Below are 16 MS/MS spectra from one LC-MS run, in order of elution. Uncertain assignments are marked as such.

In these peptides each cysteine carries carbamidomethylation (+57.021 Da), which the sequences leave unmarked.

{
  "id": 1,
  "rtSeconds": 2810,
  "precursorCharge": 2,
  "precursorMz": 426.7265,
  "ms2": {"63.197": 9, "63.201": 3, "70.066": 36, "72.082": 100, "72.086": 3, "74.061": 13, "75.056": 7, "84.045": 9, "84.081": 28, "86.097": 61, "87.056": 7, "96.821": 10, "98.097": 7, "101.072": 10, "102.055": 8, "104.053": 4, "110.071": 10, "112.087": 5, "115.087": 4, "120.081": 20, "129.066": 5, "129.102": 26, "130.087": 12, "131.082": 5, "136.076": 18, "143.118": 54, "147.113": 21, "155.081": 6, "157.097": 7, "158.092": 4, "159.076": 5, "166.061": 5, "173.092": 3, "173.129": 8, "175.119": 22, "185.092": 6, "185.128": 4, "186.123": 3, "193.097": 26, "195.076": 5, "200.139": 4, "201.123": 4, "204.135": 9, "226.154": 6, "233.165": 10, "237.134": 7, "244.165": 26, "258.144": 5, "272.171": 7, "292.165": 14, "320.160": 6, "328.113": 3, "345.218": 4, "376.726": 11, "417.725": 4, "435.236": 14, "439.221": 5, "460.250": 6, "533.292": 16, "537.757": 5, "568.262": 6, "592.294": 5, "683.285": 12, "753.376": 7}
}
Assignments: none
Top candidate: not identified

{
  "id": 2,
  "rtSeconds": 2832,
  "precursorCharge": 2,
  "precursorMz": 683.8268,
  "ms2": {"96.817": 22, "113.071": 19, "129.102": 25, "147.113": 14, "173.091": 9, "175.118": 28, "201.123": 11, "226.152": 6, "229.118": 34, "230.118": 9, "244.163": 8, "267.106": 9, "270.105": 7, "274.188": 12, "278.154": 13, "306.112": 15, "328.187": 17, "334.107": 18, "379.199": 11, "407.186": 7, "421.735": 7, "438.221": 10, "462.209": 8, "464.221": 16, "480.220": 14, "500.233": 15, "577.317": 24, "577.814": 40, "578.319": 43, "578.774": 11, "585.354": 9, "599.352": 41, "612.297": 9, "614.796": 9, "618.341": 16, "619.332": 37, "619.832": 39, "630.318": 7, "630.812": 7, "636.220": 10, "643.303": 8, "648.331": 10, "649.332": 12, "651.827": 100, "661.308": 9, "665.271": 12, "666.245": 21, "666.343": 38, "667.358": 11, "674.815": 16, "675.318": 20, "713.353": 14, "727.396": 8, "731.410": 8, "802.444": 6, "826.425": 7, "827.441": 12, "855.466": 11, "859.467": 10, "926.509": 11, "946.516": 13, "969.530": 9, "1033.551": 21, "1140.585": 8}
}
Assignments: none
Top candidate: not identified

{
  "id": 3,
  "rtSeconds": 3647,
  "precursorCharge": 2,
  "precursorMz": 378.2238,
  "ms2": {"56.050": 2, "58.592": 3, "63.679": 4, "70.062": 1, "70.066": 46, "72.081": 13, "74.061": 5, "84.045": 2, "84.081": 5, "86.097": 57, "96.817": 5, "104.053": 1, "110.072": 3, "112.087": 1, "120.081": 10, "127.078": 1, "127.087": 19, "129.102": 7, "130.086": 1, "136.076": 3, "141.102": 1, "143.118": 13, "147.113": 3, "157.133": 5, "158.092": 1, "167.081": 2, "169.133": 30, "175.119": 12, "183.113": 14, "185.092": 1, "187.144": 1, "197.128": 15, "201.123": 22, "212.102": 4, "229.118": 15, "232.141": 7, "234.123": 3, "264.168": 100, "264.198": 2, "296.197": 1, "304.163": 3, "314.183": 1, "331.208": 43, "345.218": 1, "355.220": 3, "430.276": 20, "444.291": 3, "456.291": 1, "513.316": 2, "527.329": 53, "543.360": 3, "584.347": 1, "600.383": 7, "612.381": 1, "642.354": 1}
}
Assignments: imm(P) 70.066; imm(V) 72.081; imm(L/I) 86.097; imm(R-NH3) 112.087; y1-NH3 158.092; int. PV-CO 169.133; y1 175.119; int. PV 197.128; a2 201.123; b2 229.118; y2 232.141; y5(2+) 264.168; int. PVV 296.197; y3-NH3 314.183; y3 331.208; y4 430.276; y5 527.329; y6 642.354
Top candidate: LDPVVGR
Chance of being right: 0.95
Modifications: none
Calculated monoisotopic mass: 754.4337 Da

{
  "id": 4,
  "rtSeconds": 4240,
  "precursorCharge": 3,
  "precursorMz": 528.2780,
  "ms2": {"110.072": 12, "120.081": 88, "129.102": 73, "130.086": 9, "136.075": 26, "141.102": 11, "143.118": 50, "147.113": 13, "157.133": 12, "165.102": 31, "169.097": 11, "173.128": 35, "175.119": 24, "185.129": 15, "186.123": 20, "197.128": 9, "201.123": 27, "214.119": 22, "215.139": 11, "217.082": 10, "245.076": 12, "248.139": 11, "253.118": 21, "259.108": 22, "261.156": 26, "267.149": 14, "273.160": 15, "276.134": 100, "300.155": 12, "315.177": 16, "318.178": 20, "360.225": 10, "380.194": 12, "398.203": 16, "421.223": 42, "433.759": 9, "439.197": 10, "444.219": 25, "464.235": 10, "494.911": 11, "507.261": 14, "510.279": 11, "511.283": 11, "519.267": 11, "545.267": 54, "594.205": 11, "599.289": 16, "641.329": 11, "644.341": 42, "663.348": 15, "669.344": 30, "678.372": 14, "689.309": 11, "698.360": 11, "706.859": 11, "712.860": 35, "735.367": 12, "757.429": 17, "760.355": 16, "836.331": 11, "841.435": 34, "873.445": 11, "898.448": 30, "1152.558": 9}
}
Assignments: none
Top candidate: no confident match

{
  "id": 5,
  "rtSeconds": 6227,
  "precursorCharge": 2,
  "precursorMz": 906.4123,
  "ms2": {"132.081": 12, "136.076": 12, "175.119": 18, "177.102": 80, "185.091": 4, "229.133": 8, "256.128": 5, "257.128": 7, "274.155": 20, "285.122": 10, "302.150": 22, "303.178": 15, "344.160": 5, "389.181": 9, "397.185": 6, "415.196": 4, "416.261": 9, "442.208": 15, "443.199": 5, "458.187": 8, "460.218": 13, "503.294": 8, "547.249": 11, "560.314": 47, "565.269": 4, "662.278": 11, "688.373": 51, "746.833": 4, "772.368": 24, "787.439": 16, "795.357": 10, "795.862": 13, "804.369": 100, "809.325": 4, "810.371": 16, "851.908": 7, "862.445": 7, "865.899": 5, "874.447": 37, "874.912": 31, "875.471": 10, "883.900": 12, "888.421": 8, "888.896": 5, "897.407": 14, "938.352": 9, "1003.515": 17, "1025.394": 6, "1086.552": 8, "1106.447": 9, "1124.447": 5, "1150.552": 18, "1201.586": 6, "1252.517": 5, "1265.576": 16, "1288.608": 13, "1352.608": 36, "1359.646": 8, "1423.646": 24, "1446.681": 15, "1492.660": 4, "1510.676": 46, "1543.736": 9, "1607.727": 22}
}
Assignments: none
Top candidate: no peptide assigned

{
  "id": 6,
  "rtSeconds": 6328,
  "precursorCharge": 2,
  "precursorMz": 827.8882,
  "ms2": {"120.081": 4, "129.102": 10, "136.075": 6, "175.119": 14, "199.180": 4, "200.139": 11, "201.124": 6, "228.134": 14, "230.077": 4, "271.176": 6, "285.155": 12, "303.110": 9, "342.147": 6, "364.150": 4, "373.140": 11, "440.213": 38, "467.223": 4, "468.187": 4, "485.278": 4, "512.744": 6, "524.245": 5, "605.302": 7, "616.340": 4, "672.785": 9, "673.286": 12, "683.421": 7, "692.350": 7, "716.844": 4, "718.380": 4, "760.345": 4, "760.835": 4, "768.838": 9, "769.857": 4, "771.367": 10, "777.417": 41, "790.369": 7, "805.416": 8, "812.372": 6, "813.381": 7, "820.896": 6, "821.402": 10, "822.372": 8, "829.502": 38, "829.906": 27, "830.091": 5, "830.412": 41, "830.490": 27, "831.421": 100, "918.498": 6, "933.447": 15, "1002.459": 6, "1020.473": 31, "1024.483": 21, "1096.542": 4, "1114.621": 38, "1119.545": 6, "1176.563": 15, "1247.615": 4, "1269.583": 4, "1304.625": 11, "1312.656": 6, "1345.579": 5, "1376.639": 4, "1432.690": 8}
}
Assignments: none
Top candidate: not identified

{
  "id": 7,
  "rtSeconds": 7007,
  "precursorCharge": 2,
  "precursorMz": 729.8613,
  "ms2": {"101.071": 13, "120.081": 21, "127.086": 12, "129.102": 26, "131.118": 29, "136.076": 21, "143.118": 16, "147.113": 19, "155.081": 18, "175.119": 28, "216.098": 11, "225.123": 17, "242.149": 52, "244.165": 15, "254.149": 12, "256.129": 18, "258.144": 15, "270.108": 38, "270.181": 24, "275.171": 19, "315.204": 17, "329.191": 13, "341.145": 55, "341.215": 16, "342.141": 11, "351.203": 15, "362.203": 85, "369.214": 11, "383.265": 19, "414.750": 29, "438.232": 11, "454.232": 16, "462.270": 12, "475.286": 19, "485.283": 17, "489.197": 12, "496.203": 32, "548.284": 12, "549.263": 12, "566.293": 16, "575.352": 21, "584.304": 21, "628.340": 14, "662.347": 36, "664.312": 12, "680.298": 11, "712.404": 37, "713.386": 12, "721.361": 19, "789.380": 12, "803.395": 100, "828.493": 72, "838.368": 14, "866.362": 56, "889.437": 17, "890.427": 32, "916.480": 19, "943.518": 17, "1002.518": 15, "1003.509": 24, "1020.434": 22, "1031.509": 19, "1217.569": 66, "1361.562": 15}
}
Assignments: imm(Q) 101.071; y1 175.119; prec-NH3(2+) 721.361; y8 916.480; y9 1031.509
Top candidate: GQLEDTIGQLNDR
Chance of being right: 0.35

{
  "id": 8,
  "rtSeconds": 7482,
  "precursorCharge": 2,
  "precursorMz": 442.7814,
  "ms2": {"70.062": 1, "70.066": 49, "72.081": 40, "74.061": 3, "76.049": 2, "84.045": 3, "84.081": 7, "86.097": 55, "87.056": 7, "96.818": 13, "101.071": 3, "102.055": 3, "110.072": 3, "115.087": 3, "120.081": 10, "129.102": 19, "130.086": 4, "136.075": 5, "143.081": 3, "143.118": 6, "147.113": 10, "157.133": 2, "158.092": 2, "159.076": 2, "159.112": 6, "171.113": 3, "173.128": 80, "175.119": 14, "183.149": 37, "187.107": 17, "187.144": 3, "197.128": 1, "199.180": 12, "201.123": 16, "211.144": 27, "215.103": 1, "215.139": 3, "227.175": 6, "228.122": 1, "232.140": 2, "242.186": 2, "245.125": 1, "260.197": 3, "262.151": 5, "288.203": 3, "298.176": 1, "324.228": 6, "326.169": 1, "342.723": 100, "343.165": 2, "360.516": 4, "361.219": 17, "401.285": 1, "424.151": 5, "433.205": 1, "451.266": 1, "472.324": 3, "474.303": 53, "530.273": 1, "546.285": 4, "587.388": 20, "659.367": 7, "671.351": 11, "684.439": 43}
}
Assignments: none
Top candidate: unassigned

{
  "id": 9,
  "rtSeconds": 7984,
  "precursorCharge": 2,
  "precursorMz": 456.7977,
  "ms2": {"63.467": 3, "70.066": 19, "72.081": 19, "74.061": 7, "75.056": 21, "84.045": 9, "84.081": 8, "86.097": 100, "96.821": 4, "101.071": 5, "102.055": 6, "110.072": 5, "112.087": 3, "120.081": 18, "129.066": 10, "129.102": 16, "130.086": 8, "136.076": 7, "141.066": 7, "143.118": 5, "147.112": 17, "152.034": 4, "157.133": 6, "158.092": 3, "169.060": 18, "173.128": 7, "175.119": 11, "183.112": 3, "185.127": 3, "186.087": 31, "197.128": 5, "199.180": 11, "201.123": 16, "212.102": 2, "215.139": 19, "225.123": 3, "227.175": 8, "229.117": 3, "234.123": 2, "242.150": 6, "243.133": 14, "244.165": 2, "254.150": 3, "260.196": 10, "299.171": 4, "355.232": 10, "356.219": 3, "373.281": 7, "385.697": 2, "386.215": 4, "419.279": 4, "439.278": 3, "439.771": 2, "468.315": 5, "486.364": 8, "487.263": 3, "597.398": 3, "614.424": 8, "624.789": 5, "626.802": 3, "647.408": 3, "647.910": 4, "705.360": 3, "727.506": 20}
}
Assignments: none
Top candidate: none found

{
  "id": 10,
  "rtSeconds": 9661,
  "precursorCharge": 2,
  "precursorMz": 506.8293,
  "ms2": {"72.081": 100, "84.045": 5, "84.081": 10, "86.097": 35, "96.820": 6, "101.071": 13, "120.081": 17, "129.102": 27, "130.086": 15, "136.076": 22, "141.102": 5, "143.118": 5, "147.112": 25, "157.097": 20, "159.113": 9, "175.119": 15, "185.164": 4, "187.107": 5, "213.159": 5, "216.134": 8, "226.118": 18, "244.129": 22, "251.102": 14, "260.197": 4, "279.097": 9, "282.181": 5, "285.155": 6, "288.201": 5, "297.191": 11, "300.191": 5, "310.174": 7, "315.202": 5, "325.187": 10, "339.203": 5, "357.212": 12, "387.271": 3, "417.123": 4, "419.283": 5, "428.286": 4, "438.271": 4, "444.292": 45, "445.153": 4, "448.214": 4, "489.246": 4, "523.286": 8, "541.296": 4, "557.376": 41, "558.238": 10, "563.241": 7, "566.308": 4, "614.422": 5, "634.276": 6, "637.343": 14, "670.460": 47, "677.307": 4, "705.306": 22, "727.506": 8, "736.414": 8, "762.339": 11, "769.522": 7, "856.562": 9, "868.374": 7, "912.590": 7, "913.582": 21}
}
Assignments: none
Top candidate: unknown

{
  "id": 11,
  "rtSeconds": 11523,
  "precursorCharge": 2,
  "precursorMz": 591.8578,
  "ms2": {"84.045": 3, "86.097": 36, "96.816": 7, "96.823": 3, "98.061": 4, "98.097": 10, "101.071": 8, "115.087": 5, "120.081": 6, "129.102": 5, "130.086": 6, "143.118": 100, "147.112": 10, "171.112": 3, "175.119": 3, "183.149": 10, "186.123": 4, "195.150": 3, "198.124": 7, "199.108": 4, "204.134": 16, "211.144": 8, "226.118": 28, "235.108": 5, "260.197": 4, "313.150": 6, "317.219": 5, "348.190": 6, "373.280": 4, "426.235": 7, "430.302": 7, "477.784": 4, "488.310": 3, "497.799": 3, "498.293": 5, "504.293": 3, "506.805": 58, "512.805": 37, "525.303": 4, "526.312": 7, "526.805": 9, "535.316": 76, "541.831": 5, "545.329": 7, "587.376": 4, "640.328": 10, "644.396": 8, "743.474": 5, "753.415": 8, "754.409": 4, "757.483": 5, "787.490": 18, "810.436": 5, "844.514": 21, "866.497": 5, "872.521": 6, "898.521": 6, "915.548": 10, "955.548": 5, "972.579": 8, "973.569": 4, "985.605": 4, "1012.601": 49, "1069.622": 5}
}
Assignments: imm(L/I) 86.097; y1-H2O 129.102; y1-NH3 130.086; y1 147.112; a2 183.149; b2 211.144; y2 260.197; y4 430.302; y9-H2O(2+) 477.784; y10-H2O(2+) 526.312; y10-NH3(2+) 526.805; y10(2+) 535.316; int. PDLINS 640.328; b7 753.415; y9-NH3 955.548; y9 972.579; y10 1069.622
Top candidate: LPDLINSAVLK
Chance of being right: 0.50

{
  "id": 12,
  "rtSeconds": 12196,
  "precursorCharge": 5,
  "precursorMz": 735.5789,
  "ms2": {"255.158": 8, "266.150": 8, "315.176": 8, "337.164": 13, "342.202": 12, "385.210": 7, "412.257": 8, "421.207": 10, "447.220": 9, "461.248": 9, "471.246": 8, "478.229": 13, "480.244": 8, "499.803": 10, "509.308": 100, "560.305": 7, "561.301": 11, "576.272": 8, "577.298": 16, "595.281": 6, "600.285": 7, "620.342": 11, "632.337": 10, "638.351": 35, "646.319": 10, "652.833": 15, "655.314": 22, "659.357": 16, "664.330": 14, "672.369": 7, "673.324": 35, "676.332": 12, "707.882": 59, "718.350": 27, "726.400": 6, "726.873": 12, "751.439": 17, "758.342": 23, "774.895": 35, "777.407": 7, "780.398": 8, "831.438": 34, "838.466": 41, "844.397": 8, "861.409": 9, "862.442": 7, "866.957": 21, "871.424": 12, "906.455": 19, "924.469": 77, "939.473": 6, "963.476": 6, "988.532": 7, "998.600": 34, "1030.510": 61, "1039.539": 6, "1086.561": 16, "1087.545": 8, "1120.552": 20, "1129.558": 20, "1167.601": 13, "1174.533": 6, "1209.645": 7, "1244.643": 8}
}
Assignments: none
Top candidate: no confident match

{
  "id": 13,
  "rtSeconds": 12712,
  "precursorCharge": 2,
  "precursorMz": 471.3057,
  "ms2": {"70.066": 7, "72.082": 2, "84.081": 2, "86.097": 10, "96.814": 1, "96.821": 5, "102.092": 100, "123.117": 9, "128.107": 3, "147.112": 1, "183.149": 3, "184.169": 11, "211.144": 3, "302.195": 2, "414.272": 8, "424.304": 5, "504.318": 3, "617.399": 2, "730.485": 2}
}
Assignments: none
Top candidate: no reliable match

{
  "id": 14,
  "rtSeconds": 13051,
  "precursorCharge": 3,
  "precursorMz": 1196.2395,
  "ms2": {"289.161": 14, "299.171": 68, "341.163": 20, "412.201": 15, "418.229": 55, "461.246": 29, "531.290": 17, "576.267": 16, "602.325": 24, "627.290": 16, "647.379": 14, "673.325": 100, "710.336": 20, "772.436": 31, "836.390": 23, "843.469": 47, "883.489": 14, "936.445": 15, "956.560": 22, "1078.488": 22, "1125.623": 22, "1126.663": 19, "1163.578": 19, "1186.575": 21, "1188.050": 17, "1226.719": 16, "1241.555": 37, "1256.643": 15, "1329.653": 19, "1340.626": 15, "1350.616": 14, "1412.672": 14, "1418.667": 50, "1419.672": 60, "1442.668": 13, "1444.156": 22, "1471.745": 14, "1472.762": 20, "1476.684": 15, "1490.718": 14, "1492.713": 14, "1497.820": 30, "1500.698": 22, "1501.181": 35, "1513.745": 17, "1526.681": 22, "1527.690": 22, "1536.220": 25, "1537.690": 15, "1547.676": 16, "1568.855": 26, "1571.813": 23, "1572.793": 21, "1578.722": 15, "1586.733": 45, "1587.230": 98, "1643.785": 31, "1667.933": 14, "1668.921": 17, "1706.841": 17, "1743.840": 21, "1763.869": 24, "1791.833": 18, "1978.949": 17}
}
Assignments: none
Top candidate: unassigned

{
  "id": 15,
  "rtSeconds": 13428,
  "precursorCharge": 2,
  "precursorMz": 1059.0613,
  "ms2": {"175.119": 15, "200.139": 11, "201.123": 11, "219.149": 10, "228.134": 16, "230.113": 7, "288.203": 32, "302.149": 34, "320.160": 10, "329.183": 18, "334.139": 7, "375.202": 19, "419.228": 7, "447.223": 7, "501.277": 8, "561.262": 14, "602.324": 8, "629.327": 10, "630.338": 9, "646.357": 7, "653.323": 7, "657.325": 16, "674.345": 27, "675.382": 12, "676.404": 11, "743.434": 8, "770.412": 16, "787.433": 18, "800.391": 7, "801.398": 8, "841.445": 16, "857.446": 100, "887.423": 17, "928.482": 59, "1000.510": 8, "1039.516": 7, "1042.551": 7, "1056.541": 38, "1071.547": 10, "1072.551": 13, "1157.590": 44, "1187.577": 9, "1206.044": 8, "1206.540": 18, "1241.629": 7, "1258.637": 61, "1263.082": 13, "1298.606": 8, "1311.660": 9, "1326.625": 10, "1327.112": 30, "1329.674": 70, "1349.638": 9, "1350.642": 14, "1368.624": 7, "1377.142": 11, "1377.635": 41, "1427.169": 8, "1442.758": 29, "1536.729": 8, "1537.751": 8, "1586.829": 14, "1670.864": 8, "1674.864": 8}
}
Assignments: none
Top candidate: unknown
Several fragments fit a peptide of similar m/z: ATFVTGAINSEDDADKSVYDALSFSYDLR/3 at m/z 1057.50, with y1 175.119; y2 288.203; b3 320.160; b4 419.228; y5 653.323; y6 800.391; y7 887.423; y8 1000.510; y9 1071.547; y11 1349.638

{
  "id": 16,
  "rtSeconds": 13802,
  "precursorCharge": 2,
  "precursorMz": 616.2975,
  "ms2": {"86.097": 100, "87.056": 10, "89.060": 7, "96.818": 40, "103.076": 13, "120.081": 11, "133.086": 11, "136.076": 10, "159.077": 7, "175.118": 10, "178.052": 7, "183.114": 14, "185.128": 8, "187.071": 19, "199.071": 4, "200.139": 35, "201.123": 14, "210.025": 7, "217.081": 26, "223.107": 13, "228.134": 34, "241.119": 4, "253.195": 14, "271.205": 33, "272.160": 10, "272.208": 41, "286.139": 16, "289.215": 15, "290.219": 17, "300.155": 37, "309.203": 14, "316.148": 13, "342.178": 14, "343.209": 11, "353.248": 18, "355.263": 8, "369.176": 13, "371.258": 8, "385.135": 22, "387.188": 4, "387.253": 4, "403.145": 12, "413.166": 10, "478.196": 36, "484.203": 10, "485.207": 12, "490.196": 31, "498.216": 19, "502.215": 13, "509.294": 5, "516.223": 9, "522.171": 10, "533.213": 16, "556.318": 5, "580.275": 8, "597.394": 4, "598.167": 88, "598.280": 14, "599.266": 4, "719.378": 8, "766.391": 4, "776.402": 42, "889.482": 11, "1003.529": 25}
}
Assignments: none
Top candidate: unknown

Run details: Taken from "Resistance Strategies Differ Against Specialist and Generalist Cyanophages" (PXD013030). Recorded for this sample: organism: Synechococcus; treatment: cyanophage infection. Digest: trypsin. Acquisition: HCD on Q Exactive.